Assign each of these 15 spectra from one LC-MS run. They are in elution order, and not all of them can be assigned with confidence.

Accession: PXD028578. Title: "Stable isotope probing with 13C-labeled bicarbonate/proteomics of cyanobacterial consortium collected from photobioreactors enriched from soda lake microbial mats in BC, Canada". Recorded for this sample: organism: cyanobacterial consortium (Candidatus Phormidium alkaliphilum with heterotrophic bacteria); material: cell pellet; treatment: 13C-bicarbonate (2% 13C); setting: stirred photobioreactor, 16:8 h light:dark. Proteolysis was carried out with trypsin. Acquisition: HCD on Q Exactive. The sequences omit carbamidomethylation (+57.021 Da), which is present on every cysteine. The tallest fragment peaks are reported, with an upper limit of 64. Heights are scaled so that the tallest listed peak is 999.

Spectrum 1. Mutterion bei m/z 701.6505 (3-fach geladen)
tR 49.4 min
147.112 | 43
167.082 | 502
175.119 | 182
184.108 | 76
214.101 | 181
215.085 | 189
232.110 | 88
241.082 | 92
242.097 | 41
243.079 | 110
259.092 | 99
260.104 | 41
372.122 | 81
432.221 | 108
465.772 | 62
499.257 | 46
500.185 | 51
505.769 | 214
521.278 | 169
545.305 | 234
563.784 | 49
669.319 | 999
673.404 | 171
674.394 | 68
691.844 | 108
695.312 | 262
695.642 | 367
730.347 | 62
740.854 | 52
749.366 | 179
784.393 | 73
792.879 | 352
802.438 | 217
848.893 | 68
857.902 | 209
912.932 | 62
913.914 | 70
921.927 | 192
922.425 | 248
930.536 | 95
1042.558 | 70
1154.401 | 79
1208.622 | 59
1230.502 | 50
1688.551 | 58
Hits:
  QMEESDSSYDKEKLQER via the M+1 peak (confident)
Molecular formula: C85H136N24O36S; Calculated monoisotopic mass: 2100.9270 Da; Neutral mass: 2101.930 Da (M+1 peak)
Fragment annotation:
175.12: y(1)
232.11: a(2)
241.08: internal EE-H2O
242.10: b(2)-H2O
243.08: b(2)-NH3
259.09: internal EE
260.10: b(2)
372.12: b(3)-NH3
432.22: y(3)
465.77: y(7)++
500.19: b(4)-H2O
545.31: y(4)
673.40: y(5)
691.84: y(11)++
695.31: parent-H2O+++
695.64: parent-NH3+++
740.85: y(12)-NH3++
749.37: y(12)++
792.88: y(13)++
802.44: y(6)
848.89: y(14)-NH3++
912.93: y(15)-H2O++
921.93: y(15)++
922.43: y(15)++ isotope
930.54: y(7)
1154.40: b(10)-H2O
1208.62: y(9)

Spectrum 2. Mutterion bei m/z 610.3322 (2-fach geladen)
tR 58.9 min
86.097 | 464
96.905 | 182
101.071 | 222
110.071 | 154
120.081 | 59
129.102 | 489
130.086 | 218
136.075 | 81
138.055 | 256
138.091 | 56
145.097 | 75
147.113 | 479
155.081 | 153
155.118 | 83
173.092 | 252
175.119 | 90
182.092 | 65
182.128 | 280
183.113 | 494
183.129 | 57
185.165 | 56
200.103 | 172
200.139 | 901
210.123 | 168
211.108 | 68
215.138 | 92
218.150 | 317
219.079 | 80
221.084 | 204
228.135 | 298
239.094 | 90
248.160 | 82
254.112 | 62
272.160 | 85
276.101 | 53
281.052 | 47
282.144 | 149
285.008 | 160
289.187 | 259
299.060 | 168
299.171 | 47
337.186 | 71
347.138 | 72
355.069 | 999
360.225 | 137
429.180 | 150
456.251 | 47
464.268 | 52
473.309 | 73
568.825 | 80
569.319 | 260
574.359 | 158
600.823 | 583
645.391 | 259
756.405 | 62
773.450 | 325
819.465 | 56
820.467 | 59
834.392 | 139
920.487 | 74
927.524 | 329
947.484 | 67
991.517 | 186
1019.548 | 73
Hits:
  QVAM(+15.99)QATLAAAK via the M+1 peak (confident)
Molecular formula: C51H91N15O17S; Calculated monoisotopic mass: 1217.6438 Da; Neutral mass: 1218.650 Da (M+1 peak)
Fragment annotation:
86.10: immonium L/I
101.07: a(1)
129.10: y(1)-H2O
130.09: y(1)-NH3
145.10: internal AT-CO
147.11: y(1)
155.08: internal AT-H2O
173.09: internal AT
200.10: internal QA
200.14: a(2)
210.12: b(2)-H2O
211.11: b(2)-NH3
215.14: internal TL
218.15: y(2)
219.08: internal AM(+15.99)
228.14: b(2)
272.16: y(3)-NH3
276.10: internal M(+15.99)Q
282.14: b(3)-NH3
289.19: y(3)
299.17: b(3)
347.14: internal AM(+15.99)Q
360.23: y(4)
429.18: b(4)-NH3
473.31: y(5)
574.36: y(6)
600.82: parent-H2O++
645.39: y(7)
773.45: y(8)
920.49: y(9)
927.52: y(10)-CH4SO
991.52: y(10)

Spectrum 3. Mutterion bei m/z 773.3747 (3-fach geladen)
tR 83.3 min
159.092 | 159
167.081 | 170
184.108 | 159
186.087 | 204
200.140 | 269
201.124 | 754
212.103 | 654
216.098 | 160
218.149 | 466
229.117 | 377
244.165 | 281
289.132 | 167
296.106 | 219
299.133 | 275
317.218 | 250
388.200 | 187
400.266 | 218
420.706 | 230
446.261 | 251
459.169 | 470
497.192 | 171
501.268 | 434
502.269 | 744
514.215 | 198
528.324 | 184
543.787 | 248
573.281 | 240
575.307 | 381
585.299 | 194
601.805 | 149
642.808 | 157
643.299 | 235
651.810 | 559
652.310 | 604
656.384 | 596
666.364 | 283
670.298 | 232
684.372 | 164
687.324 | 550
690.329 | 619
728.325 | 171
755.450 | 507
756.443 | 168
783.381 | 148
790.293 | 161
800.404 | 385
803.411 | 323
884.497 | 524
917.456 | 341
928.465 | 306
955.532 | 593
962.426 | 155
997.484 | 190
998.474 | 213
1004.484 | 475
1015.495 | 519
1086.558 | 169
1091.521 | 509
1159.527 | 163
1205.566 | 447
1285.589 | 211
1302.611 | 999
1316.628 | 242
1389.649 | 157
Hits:
  CKVNANIGASPNSSNIDEEVAK via the M+1 peak (confident)
Molecular formula: C94H157N29O37S; Calculated monoisotopic mass: 2316.1016 Da; Neutral mass: 2317.102 Da (M+1 peak)
Fragment annotation:
184.11: internal PN-CO
186.09: internal NA
200.14: y(2)-H2O
201.12: y(2)-NH3
212.10: internal PN
216.10: internal GAS
218.15: y(2)
229.12: internal ID
289.13: b(2)
299.13: internal SPN
317.22: y(3)
388.20: b(3)
420.71: b(8)-NH3++
446.26: y(4)
573.28: b(5)
575.31: y(5)
642.81: y(12)-H2O++
643.30: y(12)-NH3++
651.81: y(12)++
652.31: y(12)++ isotope
670.30: b(6)-NH3
687.32: b(6)
690.33: y(6)
783.38: b(7)-NH3
800.40: b(7)
803.41: y(7)
917.46: y(8)
928.47: b(9)
997.48: b(10)-H2O
998.47: b(10)-NH3
1004.48: y(9)
1015.50: b(10)
1091.52: y(10)
1205.57: y(11)
1285.59: y(12)-NH3
1302.61: y(12)
1389.65: y(13)

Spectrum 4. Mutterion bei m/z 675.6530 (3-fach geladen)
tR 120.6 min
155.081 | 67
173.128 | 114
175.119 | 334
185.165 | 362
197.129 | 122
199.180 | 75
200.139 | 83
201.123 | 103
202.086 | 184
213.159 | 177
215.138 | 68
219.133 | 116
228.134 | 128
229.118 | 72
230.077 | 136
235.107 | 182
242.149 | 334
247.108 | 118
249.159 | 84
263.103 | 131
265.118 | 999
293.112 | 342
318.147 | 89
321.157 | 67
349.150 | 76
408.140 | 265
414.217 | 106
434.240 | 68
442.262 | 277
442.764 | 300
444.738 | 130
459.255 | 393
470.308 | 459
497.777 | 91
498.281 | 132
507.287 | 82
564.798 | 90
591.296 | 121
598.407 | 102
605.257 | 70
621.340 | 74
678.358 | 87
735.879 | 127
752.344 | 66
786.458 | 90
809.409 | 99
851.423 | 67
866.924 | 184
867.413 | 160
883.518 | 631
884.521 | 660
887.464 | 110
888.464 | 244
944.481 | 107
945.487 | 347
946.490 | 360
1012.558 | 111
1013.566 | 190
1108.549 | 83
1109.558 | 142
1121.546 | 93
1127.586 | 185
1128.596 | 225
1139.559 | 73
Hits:
  YEDFDN(+0.98)LDEPGMKPVVR (possible)
  YEDFDNLDEPGMKPVVR via the M+1 peak (possible)
The extra dalton could be deamidation or an isotope peak.
Neutral mass: 2023.937 Da
Fragment annotation (first sequence):
175.12: y(1)
265.12: a(2)
293.11: b(2)
408.14: b(3)
414.22: internal PGMK
442.26: y(8)++
442.76: y(8)++ isotope
470.31: y(4)
497.78: y(9)-H2O++
598.41: y(5)
678.36: y(12)++
786.46: y(7)
809.41: y(14)++
866.92: y(15)++
883.52: y(8)
884.52: y(8) isotope
1012.56: y(9)
1127.59: y(10)
1128.60: y(10) isotope

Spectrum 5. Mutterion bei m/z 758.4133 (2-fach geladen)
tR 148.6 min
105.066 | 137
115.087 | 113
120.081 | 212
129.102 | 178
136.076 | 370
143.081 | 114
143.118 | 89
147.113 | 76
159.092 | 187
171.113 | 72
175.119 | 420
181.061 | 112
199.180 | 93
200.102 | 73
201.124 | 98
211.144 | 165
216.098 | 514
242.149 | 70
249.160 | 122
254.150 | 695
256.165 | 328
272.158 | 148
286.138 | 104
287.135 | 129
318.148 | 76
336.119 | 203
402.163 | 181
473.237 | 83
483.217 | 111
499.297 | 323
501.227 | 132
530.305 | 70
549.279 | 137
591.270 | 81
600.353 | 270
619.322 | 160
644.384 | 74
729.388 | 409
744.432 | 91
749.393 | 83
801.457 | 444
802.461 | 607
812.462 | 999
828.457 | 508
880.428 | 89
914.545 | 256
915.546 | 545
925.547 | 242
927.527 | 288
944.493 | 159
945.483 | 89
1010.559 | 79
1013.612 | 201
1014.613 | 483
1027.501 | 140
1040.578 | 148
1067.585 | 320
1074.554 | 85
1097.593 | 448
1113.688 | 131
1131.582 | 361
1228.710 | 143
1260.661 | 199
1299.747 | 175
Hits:
  AALYGDLPAEQLVR (confident)
Molecular formula: C68H110N18O21; Calculated monoisotopic mass: 1514.8093 Da; Neutral mass: 1514.812 Da; Termini: one end was not made by the enzyme
Fragment annotation:
115.09: a(2)
136.08: immonium Y
143.08: b(2)
175.12: y(1)
256.17: b(3)
286.14: internal GDL
336.12: internal YGD
812.46: y(7)
925.55: y(8)
1040.58: y(9)
1097.59: y(10)
1260.66: y(11)

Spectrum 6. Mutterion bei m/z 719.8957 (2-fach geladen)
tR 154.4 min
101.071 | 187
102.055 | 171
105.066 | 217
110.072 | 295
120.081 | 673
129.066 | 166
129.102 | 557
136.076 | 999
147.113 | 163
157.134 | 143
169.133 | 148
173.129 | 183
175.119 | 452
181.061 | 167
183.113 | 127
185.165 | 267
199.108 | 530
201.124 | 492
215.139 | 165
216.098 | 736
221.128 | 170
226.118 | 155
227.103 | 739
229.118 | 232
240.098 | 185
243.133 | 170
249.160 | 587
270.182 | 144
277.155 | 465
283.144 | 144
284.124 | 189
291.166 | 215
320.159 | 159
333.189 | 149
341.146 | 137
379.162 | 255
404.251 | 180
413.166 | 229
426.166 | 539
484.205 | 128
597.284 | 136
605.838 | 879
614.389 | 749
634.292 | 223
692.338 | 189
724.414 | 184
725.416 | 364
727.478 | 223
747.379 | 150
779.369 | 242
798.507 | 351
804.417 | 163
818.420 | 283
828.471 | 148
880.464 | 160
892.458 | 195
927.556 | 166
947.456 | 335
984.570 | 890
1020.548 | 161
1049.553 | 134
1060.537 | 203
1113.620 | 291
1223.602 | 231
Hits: unknown
Neutral mass: 1437.777 Da

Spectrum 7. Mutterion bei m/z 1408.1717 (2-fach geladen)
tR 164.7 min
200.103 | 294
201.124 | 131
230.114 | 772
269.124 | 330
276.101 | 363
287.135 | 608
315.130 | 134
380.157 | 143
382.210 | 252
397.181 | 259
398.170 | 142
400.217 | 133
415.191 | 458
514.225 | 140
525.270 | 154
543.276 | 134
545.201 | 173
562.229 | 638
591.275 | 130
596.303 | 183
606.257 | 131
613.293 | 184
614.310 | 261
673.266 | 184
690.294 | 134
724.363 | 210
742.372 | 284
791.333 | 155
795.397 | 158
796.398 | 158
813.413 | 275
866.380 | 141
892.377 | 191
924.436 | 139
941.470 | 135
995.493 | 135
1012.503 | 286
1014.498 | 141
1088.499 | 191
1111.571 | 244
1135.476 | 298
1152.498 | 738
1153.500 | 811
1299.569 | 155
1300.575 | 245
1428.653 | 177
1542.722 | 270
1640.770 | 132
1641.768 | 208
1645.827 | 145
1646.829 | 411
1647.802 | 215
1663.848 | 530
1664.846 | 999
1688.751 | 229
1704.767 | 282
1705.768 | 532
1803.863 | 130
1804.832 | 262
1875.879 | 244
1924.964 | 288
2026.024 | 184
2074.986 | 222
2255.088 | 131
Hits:
  SQSLVDGAAQAVYNKFPYTTQMQGPN (possible)
Neutral mass: 2814.329 Da
Fragment annotation:
230.11: y(2)
269.12: y(3)-H2O
287.14: y(3)
397.18: y(4)-H2O
398.17: y(4)-NH3
415.19: y(4)
613.29: b(6)-NH3
1012.50: b(19)-NH3++
1688.75: y(14)

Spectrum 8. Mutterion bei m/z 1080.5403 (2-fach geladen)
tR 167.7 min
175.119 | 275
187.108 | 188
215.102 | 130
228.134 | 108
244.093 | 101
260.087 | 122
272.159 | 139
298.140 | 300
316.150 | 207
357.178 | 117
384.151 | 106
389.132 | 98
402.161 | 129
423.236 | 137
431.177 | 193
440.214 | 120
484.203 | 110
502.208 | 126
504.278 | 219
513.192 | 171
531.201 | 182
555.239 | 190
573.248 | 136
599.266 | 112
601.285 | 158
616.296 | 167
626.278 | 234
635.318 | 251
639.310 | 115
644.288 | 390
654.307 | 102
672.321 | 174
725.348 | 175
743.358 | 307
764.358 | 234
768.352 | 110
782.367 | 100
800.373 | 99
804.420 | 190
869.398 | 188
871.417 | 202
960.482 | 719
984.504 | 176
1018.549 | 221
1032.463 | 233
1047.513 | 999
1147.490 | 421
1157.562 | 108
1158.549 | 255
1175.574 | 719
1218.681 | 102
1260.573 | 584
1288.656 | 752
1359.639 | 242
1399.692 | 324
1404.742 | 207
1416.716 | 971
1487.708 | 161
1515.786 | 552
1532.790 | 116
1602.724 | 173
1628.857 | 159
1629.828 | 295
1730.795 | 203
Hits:
  AASGDELVQLQSPIDMSLER via the M+1 peak (confident)
Molecular formula: C90H151N25O34S; Calculated monoisotopic mass: 2158.0576 Da; Neutral mass: 2159.066 Da (M+1 peak)
Fragment annotation:
175.12: y(1)
228.13: internal VQ
260.09: internal SGD
384.15: b(5)-H2O
389.13: internal SGDE
402.16: b(5)
504.28: y(4)
513.19: b(6)-H2O
531.20: b(6)
616.30: a(7)
626.28: b(7)-H2O
635.32: y(5)
644.29: b(7)
725.35: b(8)-H2O
743.36: b(8)
871.42: b(9)
960.48: y(8)
984.50: b(10)
1047.51: y(9)
1157.56: y(10)-H2O
1158.55: y(10)-NH3
1175.57: y(10)
1288.66: y(11)
1399.69: y(12)-NH3
1416.72: y(12)
1515.79: y(13)
1628.86: y(14)

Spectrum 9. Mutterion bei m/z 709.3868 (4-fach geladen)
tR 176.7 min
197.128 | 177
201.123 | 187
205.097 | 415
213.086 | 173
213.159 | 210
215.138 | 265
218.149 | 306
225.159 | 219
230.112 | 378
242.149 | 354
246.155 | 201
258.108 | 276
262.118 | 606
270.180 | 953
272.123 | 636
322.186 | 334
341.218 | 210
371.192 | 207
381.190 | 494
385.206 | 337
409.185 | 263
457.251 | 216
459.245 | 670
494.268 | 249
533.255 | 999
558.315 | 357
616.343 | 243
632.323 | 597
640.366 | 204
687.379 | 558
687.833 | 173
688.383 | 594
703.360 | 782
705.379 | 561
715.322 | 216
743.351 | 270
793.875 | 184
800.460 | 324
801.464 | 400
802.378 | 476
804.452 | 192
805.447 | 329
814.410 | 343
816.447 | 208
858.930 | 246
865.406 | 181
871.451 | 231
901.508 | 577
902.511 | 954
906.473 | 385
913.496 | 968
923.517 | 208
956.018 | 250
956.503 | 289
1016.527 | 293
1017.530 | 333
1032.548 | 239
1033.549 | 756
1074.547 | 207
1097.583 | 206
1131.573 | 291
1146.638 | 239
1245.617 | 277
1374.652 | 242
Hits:
  GIVLQEPSVVAIDQDDKLPLAVGEEAK via the M+1 peak (probable)
Molecular formula: C125H209N31O43; Calculated monoisotopic mass: 2832.5121 Da; Neutral mass: 2833.518 Da (M+1 peak)
Fragment annotation:
201.12: y(2)-NH3
218.15: y(2)
270.18: b(3)
341.22: internal VLQ
371.19: internal LQE
457.25: y(9)++
533.26: y(5)
632.32: y(6)
640.37: b(6)
703.36: y(7)
814.41: y(15)++
816.45: y(8)
906.47: y(17)++
913.50: y(9)
923.52: b(9)
1097.58: y(21)++

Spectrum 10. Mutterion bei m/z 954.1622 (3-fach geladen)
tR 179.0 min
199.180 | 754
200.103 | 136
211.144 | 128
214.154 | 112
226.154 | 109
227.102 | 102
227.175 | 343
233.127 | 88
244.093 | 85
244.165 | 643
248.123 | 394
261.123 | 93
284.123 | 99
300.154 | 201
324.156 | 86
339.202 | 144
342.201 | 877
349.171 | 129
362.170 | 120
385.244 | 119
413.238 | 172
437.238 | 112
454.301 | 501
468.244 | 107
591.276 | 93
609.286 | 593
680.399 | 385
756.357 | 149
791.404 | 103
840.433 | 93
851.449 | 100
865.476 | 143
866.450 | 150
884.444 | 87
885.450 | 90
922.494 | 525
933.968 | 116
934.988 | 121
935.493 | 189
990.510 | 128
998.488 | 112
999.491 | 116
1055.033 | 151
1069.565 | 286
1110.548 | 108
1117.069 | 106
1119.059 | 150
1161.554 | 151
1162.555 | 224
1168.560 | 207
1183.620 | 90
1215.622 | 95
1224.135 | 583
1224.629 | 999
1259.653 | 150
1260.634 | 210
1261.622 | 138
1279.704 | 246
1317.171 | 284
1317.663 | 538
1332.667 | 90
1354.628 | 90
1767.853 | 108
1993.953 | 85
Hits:
  ILDAPIQELNSDRDPLFGGGAPEPLPK via the M+1 peak (probable)
Molecular formula: C128H203N33O41; Calculated monoisotopic mass: 2858.4814 Da; Neutral mass: 2859.465 Da (M+1 peak)
Fragment annotation:
199.18: a(2)
211.14: internal PI
226.15: y(2)-H2O
227.10: internal PE
227.18: b(2)
244.17: y(2)
284.12: internal DAP
300.15: internal LDA
324.16: internal PEP
339.20: internal PIQ
342.20: b(3)
385.24: a(4)
413.24: b(4)
437.24: internal PEPL
454.30: y(4)
468.24: internal PIQE
680.40: y(6)
865.48: y(9)
922.49: y(10)
933.97: y(18)++
990.51: y(19)++
1055.03: b(20)++
1069.57: y(11)
1110.55: y(21)-NH3++
1119.06: y(21)++
1215.62: y(23)-NH3++
1224.14: y(23)++
1224.63: y(23)++ isotope
1259.65: y(24)++
1279.70: y(13)
1317.17: y(25)++
1317.66: y(25)++ isotope

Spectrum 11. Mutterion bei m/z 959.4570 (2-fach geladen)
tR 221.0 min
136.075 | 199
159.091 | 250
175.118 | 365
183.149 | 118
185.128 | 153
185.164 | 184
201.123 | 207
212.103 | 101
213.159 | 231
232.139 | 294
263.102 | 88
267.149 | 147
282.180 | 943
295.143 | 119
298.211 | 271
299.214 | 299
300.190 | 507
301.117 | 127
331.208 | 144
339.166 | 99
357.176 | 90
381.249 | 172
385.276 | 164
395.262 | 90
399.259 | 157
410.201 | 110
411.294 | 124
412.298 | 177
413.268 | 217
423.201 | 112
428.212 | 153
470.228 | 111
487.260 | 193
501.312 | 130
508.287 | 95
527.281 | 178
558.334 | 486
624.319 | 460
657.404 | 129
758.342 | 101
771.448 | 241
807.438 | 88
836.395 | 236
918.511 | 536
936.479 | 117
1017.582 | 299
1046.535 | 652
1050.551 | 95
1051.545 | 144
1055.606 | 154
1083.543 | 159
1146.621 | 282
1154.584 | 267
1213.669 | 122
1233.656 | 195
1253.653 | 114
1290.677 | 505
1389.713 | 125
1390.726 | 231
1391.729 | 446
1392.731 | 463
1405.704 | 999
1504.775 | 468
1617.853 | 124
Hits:
  FN(+0.98)ESGQVAFEALDSVFR via the M+1 peak (likely)
Neutral mass: 1916.899 Da (M+1 peak)
Fragment annotation:
175.12: y(1)
263.10: b(2)
508.29: y(4)
807.44: y(7)
936.48: y(8)
1083.54: y(9)
1154.58: y(10)
1253.65: y(11)

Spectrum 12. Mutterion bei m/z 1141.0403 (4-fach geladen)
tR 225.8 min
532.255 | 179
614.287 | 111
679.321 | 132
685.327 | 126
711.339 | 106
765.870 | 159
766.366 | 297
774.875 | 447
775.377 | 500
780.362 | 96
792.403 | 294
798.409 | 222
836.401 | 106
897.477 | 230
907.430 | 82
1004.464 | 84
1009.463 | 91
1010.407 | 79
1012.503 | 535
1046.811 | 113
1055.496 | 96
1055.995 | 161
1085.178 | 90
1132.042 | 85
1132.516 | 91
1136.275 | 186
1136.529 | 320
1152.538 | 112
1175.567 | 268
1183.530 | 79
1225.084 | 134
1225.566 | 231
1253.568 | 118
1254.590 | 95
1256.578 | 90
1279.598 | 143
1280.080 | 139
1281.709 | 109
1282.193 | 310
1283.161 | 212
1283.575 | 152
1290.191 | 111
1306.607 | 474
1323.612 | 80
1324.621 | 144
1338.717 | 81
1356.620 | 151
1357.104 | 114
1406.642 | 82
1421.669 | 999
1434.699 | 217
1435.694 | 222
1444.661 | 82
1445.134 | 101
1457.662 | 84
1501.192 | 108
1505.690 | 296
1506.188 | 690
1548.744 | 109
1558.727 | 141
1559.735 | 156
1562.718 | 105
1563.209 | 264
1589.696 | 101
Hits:
  RDNVEALVDYMKTPTTFDGEFDISELHPATSSSDIFPEMR (possible)
Neutral mass: 4560.132 Da
Fragment annotation:
532.26: y(4)
614.29: b(5)
679.32: y(5)
685.33: b(6)
711.34: y(19)+++
775.38: y(6)-NH3
792.40: y(6)
798.41: b(7)
897.48: b(8)
907.43: y(7)
1009.46: y(27)+++
1012.50: b(9)
1136.53: parent-H2O++++
1175.57: b(10)
1306.61: b(11)
1434.70: b(12)
1435.69: b(12) isotope
1562.72: b(27)++
1563.21: b(27)++ isotope

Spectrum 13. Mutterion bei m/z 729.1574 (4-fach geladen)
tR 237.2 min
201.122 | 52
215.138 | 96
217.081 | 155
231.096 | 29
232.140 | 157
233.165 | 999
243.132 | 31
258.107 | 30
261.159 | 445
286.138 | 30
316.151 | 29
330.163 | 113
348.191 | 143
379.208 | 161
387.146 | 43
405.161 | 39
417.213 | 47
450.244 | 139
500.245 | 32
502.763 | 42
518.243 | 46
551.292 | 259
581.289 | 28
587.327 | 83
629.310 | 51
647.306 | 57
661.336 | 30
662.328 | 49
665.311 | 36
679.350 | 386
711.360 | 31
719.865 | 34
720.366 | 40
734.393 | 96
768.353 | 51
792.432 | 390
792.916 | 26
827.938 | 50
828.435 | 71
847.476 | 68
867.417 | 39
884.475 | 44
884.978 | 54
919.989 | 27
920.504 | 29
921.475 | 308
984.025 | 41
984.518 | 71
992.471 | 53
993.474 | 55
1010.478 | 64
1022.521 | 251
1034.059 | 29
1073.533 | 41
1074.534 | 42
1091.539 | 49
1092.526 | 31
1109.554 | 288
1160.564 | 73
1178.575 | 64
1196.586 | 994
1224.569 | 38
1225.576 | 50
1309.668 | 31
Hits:
  RAQEQVLATRPFADALAQVLFGLQNR via the M+1 peak (possible)
Neutral mass: 2912.600 Da (M+1 peak)
Fragment annotation:
417.21: y(3)
587.33: y(5)
734.39: y(6)
792.43: b(14)++
827.94: b(15)++
828.44: b(15)++ isotope
847.48: y(7)
884.48: b(16)++
884.98: b(16)++ isotope
919.99: b(17)++
984.03: b(18)++
984.52: b(18)++ isotope

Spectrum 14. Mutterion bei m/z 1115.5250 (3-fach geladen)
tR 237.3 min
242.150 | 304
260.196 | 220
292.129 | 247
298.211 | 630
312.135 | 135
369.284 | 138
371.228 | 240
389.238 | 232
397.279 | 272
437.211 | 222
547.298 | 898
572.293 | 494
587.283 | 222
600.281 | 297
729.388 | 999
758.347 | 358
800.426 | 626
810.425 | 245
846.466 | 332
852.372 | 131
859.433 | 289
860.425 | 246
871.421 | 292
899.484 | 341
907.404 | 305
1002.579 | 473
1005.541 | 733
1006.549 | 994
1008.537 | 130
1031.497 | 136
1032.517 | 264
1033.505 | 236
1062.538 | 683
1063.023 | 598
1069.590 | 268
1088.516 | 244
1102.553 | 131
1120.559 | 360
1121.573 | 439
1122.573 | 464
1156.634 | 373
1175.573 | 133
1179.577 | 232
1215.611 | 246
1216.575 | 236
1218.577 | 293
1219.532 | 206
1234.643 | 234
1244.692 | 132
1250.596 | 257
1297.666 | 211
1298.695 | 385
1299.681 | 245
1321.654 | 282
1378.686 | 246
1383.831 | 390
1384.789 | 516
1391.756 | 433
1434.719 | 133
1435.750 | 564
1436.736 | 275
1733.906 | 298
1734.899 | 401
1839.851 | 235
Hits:
  SESYVM(+15.99)TAFEGDVPMTFGGSLDPVCFIEIK via the M+2 peak (possible)
  SESYVMTAFEGDVPM(+15.99)TFGGSLDPVCFIEIK via the M+2 peak (unlikely)
Too few site-determining ions to place the modification firmly.
Neutral mass: 3343.553 Da (M+2 peak)
Fragment annotation (first sequence):
260.20: y(2)
371.23: y(3)-H2O
389.24: y(3)
1005.54: y(8)
1006.55: y(8) isotope
1063.02: y(19)++
1102.55: y(9)-H2O
1120.56: y(9)
1434.72: y(13)

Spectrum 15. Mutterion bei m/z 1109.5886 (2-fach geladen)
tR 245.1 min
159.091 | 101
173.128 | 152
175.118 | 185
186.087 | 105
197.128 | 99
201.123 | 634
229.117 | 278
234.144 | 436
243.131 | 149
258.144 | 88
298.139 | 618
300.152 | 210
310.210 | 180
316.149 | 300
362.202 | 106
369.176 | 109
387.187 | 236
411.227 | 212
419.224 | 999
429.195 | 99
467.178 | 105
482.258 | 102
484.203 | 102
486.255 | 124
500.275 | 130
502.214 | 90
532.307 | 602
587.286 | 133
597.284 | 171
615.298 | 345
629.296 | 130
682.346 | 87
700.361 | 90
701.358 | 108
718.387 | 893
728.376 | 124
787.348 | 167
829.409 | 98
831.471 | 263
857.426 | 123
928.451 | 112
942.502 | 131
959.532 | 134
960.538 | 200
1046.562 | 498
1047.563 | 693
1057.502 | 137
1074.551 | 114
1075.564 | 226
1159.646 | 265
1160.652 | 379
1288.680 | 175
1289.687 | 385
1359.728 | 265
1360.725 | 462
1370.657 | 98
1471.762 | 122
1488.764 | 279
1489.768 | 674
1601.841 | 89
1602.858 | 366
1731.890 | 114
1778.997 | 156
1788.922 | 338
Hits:
  DISLGEIEAELSQIWLGQSK via the M+2 peak (probable)
Molecular formula: C98H158N24O34; Calculated monoisotopic mass: 2215.1372 Da; Neutral mass: 2217.163 Da (M+2 peak)
Fragment annotation:
159.09: immonium W
186.09: internal GQ
201.12: a(2)
229.12: b(2)
234.14: y(2)
243.13: internal EI
258.14: internal SLG
298.14: b(3)-H2O
300.15: internal LGE
316.15: b(3)
362.20: y(3)
387.19: internal SLGE
411.23: b(4)-H2O
419.22: y(4)
429.20: internal GEIE
486.26: b(5)
532.31: y(5)
597.28: b(6)-H2O
615.30: b(6)
701.36: y(6)-NH3
718.39: y(6)
728.38: b(7)
831.47: y(7)
857.43: b(8)
928.45: b(9)
942.50: y(8)-NH3
959.53: y(8)
960.54: y(8) isotope
1046.56: y(9)
1047.56: y(9) isotope
1057.50: b(10)
1159.65: y(10)
1160.65: y(10) isotope
1288.68: y(11)
1289.69: y(11) isotope
1359.73: y(12)
1360.73: y(12) isotope
1488.76: y(13)
1489.77: y(13) isotope
1601.84: y(14)
1602.86: y(14) isotope